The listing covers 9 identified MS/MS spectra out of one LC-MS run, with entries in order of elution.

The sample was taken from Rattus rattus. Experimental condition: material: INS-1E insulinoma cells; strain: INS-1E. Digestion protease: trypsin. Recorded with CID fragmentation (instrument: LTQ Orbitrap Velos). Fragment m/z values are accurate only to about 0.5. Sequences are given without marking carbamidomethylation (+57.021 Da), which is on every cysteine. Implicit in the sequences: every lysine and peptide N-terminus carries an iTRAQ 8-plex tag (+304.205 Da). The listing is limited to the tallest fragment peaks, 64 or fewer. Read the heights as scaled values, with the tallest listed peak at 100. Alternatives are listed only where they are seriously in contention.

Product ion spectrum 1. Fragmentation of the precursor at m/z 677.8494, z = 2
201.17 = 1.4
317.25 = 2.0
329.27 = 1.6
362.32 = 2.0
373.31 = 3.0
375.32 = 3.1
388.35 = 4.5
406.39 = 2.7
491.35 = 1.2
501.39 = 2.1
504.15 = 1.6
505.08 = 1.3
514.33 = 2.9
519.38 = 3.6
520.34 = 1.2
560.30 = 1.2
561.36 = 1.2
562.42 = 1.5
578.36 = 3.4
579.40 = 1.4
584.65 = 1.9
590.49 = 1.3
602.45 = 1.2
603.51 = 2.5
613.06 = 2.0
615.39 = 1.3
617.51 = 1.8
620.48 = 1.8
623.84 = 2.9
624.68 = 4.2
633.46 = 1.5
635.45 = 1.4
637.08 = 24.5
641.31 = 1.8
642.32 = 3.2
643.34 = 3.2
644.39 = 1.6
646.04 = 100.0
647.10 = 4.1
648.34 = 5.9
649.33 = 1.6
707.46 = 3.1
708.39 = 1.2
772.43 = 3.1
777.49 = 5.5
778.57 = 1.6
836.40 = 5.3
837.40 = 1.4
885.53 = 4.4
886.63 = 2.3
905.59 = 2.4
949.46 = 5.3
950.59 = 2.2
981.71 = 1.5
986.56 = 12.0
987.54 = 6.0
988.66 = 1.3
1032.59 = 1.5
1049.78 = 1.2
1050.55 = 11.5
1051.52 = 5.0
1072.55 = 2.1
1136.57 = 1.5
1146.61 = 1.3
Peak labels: 578.36 is y(4) | 707.46 is y(5) +E | 836.40 is y(6) +E | 949.46 is y(7) +I | 406.39 is b(1) +T | 519.38 is b(2) +I | 648.34 is b(3) +E | 777.49 is b(4) +E | 905.59 is b(5) +Q | 501.39 is b(2)-H2O | 520.34 is b(2) 13C | 579.40 is y(4) 13C | 649.33 is b(3) 13C | 708.39 is y(5) 13C | 778.57 is b(4) 13C | 837.40 is y(6) 13C | 950.59 is y(7) 13C
ID: TIEEQM[Oxidation]QR
Match probability: 0.90
Mass error: -1.7 ppm
From protein: Receptor-type tyrosine-protein phosphatase-like N (Ptprn, Q63259)

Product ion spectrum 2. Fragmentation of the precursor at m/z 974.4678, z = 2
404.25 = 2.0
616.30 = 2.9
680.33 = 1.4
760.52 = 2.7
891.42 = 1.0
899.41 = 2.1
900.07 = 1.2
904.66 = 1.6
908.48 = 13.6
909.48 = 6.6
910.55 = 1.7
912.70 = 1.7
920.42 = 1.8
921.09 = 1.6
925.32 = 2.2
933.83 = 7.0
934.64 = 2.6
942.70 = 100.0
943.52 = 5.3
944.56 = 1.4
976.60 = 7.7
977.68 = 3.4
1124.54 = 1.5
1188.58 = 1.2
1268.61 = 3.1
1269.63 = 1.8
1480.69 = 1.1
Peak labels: 404.25 is y(3) +TQR | 680.33 is y(5) +M[Oxidation]E | 760.52 is b(4) | 976.60 is b(6) +TD | 1268.61 is b(8) +YE | 977.68 is b(6) 13C | 1269.63 is b(8) 13C
ID: RVAETDYEM[Oxidation]ETQR
Match probability: 0.90
Mass error: -5.1 ppm
From protein: Neurofibromin (Nf1, P97526)

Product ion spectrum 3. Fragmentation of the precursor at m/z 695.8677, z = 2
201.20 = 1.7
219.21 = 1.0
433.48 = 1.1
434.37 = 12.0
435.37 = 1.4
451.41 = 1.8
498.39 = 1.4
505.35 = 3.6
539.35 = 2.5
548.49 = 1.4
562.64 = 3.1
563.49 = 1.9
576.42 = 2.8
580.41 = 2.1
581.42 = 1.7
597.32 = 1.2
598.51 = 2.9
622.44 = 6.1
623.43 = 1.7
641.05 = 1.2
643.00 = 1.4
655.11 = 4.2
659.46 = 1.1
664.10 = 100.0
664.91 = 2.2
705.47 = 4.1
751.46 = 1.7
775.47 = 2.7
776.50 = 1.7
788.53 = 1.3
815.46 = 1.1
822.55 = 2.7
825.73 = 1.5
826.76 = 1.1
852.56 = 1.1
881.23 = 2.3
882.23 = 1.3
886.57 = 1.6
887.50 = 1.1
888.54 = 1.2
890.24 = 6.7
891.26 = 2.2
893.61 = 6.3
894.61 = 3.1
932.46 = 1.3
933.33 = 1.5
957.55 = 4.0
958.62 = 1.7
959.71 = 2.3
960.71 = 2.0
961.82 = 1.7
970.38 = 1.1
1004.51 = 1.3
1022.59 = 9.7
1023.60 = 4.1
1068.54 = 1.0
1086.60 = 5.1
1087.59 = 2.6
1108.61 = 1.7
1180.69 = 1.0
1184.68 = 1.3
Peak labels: 539.35 is y(5) | 957.55 is y(9) | 434.37 is b(1) +E | 505.35 is b(2) +A | 576.42 is b(3) +A | 705.47 is b(4) +E | 435.37 is b(1) 13C | 958.62 is y(9) 13C
ID: EAAEM[Oxidation]PLGPR
Match probability: 0.90
Mass error: -1.5 ppm

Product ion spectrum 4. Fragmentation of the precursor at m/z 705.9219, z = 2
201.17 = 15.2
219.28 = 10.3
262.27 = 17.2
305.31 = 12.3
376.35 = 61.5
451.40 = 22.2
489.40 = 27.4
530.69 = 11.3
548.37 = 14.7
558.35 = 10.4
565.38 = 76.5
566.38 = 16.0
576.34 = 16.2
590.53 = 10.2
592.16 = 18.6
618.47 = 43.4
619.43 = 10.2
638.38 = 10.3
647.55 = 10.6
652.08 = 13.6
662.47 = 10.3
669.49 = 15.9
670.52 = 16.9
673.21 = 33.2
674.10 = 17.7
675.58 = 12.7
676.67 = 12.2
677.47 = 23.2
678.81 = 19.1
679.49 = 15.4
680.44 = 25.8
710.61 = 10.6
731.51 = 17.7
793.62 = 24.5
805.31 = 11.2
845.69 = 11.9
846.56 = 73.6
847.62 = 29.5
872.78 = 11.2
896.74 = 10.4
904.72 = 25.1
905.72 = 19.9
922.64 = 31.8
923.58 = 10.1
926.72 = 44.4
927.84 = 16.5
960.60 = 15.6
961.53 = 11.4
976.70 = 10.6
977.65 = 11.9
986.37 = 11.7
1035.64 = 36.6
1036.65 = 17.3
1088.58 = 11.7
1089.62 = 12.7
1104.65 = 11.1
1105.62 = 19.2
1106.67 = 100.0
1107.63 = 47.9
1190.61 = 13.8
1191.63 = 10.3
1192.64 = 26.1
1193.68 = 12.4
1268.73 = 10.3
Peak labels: 451.40 is y(1) +K | 565.38 is y(2) +N | 680.44 is y(3) +D | 793.62 is y(4) +I | 922.64 is y(5) +E | 1035.64 is y(6) +I | 376.35 is b(1) +A | 489.40 is b(2) +I | 618.47 is b(3) +E | 731.51 is b(4) +I | 846.56 is b(5) +D | 960.60 is b(6) +N | 548.37 is y(2)-NH3 | 662.47 is y(3)-H2O | 590.53 is a(3) | 566.38 is y(2) 13C | 619.43 is b(3) 13C | 847.62 is b(5) 13C | 923.58 is y(5) 13C | 961.53 is b(6) 13C | 1036.65 is y(6) 13C
ID: AIEIDNK
Match probability: 0.99
Mass error: -3.3 ppm
From protein: Mitochondrial import receptor subunit TOM70 (Tomm70, Q75Q39)

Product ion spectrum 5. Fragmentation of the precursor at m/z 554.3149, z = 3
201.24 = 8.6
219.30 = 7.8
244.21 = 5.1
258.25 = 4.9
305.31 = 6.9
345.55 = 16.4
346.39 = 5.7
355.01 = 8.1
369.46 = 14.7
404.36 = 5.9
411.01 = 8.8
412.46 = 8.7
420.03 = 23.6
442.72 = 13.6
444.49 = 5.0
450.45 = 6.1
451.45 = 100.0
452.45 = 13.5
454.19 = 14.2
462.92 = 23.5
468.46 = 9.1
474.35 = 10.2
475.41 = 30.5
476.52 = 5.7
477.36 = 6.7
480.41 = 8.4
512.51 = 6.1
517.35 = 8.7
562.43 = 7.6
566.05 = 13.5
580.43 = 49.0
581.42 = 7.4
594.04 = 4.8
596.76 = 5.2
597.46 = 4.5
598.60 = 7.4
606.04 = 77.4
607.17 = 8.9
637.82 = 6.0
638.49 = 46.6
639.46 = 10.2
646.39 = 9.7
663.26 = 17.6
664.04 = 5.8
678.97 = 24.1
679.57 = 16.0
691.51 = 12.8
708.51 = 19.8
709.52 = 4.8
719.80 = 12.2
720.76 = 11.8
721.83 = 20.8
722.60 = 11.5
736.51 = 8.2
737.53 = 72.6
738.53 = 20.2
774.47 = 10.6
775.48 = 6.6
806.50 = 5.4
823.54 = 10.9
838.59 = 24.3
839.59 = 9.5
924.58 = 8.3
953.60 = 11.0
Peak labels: 451.45 is y(1) +K | 580.43 is y(2) +E | 708.51 is y(3) +Q | 355.01 is y(3)++ | 823.54 is y(4) +D | 412.46 is y(4)++ | 924.58 is y(5) +T | 462.92 is y(5)++ | 512.51 is y(6)++ +V | 594.04 is y(7)++ +Y | 475.41 is b(2) +GL | 638.49 is b(3) +Y | 737.53 is b(4) +V | 369.46 is b(4)++ | 838.59 is b(5) +T | 420.03 is b(5)++ | 953.60 is b(6) +D | 477.36 is b(6)++ | 606.04 is b(8)++ +QE | 562.43 is y(2)-H2O | 691.51 is y(3)-NH3 | 806.50 is y(4)-NH3 | 411.01 is b(5)-H2O++ | 468.46 is b(6)-H2O++ | 452.45 is y(1) 13C | 476.52 is b(2) 13C | 581.42 is y(2) 13C | 639.46 is b(3) 13C | 709.52 is y(3) 13C | 738.53 is b(4) 13C | 839.59 is b(5) 13C
ID: GLYVTDQEK
Match probability: 0.99
Mass error: -3.9 ppm
From protein: Calmodulin-regulated spectrin-associated protein 2 (Camsap2, D4AEC2)

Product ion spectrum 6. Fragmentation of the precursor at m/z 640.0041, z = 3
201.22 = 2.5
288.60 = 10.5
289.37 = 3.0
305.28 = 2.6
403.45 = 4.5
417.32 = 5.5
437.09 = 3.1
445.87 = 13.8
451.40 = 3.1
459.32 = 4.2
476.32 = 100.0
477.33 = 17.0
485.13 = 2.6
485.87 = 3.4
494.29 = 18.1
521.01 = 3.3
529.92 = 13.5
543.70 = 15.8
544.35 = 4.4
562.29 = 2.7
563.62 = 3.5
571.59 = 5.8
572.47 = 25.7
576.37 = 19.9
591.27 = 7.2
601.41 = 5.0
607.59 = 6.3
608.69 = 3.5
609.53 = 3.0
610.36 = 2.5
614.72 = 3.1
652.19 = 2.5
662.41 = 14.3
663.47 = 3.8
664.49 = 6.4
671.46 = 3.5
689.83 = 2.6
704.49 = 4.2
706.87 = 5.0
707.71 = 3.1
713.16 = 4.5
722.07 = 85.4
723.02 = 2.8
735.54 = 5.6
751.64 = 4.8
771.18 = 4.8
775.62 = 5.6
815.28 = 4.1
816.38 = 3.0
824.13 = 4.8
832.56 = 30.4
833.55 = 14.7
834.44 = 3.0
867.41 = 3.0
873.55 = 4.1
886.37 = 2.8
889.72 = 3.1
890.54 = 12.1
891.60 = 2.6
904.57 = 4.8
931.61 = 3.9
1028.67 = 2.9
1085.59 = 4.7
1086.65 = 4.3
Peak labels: 476.32 is y(4) | 591.27 is y(5) +D | 662.41 is y(6) +A | 775.62 is y(7) +L | 832.56 is y(8) +G | 931.61 is y(9) +V | 1028.67 is y(10) +P | 1085.59 is y(11) +G | 576.37 is b(2) +RD | 288.60 is b(2)++ | 704.49 is b(3) +Q | 890.54 is b(5) +EG | 445.87 is b(5)++ | 494.29 is b(6)++ +P | 572.47 is b(8)++ +VG | 664.49 is b(10)++ +LA | 722.07 is b(11)++ +D | 824.13 is b(13)++ +FG | 459.32 is y(4)-NH3 | 873.55 is b(5)-NH3 | 543.70 is y(11)++ or b(7)++ | 477.33 is y(4) 13C | 663.47 is y(6) 13C | 891.60 is b(5) 13C
ID: RDQEGPVGLADFGPR
Match probability: 0.99
Mass error: -5.6 ppm

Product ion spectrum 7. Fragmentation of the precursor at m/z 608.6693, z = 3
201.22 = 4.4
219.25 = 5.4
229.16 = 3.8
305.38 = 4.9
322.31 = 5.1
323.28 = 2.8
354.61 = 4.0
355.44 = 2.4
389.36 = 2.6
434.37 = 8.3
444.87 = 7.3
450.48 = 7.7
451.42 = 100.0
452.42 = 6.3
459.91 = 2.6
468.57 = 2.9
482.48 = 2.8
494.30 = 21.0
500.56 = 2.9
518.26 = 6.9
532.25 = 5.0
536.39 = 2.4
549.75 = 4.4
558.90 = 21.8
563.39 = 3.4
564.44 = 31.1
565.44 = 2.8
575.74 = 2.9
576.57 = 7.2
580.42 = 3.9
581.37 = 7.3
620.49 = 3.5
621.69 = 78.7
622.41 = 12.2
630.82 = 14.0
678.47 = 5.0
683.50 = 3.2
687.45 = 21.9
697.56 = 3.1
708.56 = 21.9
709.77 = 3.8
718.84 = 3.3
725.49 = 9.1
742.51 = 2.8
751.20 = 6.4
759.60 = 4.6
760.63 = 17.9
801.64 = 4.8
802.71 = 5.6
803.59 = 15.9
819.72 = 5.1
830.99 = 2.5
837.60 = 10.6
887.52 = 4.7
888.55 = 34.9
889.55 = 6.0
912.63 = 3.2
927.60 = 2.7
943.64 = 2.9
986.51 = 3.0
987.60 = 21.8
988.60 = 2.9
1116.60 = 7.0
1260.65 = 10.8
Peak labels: 451.42 is y(1) +K | 564.44 is y(2) +L | 708.56 is y(4) +SG | 837.60 is y(5) +E | 622.41 is y(9)++ | 434.37 is b(1) +E | 581.37 is b(2) +F | 725.49 is b(4) +SG | 888.55 is b(5) +Y | 444.87 is b(5)++ | 987.60 is b(6) +V | 494.30 is b(6)++ | 1116.60 is b(7) +E | 558.90 is b(7)++ | 1260.65 is b(9) +SG | 630.82 is b(9)++ | 563.39 is b(2)-H2O | 678.47 is b(10)-H2O++ | 452.42 is y(1) 13C | 565.44 is y(2) 13C | 889.55 is b(5) 13C | 988.60 is b(6) 13C
ID: EFSGYVESGLK
Match probability: 0.99
Mass error: -3.6 ppm
From protein: Annexin (Anxa7, F7F6D1)

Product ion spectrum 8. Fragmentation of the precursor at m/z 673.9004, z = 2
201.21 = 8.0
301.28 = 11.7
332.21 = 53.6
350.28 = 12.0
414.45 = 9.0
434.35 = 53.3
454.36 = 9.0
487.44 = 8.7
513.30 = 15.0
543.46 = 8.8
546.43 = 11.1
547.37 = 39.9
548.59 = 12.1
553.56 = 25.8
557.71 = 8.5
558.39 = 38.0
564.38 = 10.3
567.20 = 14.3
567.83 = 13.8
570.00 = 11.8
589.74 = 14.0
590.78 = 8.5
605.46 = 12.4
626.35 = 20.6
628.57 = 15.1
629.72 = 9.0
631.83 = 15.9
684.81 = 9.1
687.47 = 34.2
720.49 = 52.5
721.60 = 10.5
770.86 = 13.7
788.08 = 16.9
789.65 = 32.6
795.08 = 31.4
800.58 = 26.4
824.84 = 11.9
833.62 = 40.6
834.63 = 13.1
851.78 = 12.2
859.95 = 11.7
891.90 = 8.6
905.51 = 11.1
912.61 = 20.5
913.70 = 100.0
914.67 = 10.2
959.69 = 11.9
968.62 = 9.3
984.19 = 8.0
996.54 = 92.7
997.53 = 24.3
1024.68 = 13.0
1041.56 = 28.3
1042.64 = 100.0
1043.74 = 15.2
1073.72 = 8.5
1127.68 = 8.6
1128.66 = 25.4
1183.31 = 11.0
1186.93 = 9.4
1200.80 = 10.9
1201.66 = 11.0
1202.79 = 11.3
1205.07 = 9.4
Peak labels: 487.44 is y(4) | 558.39 is y(5) +A | 687.47 is y(6) +E | 800.58 is y(7) +L | 913.70 is y(8) +L | 434.35 is b(1) +E | 547.37 is b(2) +L | 789.65 is b(4) +LE | 959.69 is b(6) +AV | 1073.72 is b(7) +N | 914.67 is y(8) 13C
ID: ELLEAVNVR
Match probability: 0.99
Mass error: -0.7 ppm
From protein: PML nuclear body scaffold (Pml, F1M589)

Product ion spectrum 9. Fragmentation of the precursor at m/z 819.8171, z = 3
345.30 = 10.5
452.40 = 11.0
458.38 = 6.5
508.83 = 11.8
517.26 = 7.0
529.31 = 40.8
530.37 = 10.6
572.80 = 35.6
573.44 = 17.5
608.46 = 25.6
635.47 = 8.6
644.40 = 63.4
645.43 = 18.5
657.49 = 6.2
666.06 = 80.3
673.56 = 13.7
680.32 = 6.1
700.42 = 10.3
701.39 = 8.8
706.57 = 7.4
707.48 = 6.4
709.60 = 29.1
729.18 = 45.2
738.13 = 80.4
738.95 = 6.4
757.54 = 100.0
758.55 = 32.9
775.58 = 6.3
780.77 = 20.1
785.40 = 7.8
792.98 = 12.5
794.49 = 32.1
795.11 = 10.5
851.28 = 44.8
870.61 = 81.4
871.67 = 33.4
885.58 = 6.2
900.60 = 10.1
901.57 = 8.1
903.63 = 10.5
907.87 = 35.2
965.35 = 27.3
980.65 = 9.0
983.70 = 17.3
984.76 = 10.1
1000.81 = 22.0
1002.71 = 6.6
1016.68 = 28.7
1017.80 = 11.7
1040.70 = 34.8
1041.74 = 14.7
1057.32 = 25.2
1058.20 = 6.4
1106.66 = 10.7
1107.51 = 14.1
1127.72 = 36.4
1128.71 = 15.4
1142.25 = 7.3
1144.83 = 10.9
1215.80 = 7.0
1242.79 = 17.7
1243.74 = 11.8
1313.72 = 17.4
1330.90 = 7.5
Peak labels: 345.30 is y(3) +VAR | 458.38 is y(4) +L | 529.31 is y(5) +A | 644.40 is y(6) +D | 757.54 is y(7) +L | 870.61 is y(8) +L | 983.70 is y(9) +L | 1040.70 is y(10) +G | 1127.72 is y(11) +S | 1242.79 is y(12) +D | 1313.72 is y(13) +A | 657.49 is y(13)++ | 673.56 is b(3) +RLV | 903.63 is b(5) +ET | 452.40 is b(5)++ | 1016.68 is b(6) +L | 508.83 is b(6)++ | 1144.83 is b(7) +Q | 572.80 is b(7)++ | 1215.80 is b(8) +A | 608.46 is b(8)++ | 1330.90 is b(9) +D | 666.06 is b(9)++ | 709.60 is b(10)++ +S | 738.13 is b(11)++ +G | 794.49 is b(12)++ +L | 851.28 is b(13)++ +L | 907.87 is b(14)++ +L | 965.35 is b(15)++ +D | 1000.81 is b(16)++ +A | 1057.32 is b(17)++ +L | 1106.66 is b(18)++ +V | 1142.25 is b(19)++ +A | 885.58 is b(5)-H2O | 700.42 is b(10)-H2O++ | 729.18 is b(11)-H2O++ | 530.37 is y(5) 13C | 645.43 is y(6) 13C | 758.55 is y(7) 13C | 871.67 is y(8) 13C | 984.76 is y(9) 13C | 1017.80 is b(6) 13C | 1041.74 is y(10) 13C | 1128.71 is y(11) 13C | 1243.74 is y(12) 13C
ID: RLVETLQADSGLLLDALVAR
Match probability: 0.99
Mass error: +1.0 ppm